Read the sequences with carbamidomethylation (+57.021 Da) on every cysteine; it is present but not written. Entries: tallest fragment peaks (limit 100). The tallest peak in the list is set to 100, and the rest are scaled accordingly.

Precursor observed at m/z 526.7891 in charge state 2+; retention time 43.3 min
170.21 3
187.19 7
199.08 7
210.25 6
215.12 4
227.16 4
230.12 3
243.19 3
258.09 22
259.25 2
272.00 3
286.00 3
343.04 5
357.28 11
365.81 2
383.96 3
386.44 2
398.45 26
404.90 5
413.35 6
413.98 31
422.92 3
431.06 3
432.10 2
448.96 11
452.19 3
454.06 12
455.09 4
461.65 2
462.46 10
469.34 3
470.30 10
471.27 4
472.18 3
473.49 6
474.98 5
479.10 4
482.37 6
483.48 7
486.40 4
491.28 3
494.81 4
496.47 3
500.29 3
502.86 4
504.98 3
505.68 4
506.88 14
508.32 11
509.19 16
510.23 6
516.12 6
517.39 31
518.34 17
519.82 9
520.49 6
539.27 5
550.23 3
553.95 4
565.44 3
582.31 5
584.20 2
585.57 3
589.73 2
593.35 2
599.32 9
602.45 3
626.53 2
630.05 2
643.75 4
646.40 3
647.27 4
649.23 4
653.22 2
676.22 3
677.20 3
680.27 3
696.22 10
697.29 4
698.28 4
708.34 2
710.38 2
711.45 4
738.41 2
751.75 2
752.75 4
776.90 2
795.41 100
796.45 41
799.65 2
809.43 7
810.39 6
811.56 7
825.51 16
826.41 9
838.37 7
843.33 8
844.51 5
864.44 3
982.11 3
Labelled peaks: 357.28 -> y3; 470.30 -> y4; 599.32 -> y5; 795.41 -> y7; 398.45 -> y7^2; 258.09 -> b3; 696.22 -> b7; 843.33 -> b8; 582.31 -> y5-NH3; 825.51 -> b8-H2O; 230.12 -> a3; 454.06 -> b5 or y8-H2O^2; 517.39 -> precursor-H2O^2; 697.29 -> b7 13C; 796.45 -> y7 13C; 826.41 -> b8-H2O 13C; 844.51 -> b8 13C
Peptide matches:
1. AGEPVELFGK[+6.0201], 99%
PTMs: a heavy SILAC label on K10
Precursor mass error: -0.8 ppm
Intensity explained: 44%
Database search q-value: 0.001
Observed mass: 1051.564 Da

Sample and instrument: Sample source (organism): Mus musculus. Conditions of this sample: treatment: pulsed SILAC heavy lysine diet. Peptides were generated by digestion with trypsin. Tandem mass spectra were obtained by CID. Low-resolution MS/MS; allow 0.5 m/z on fragment masses.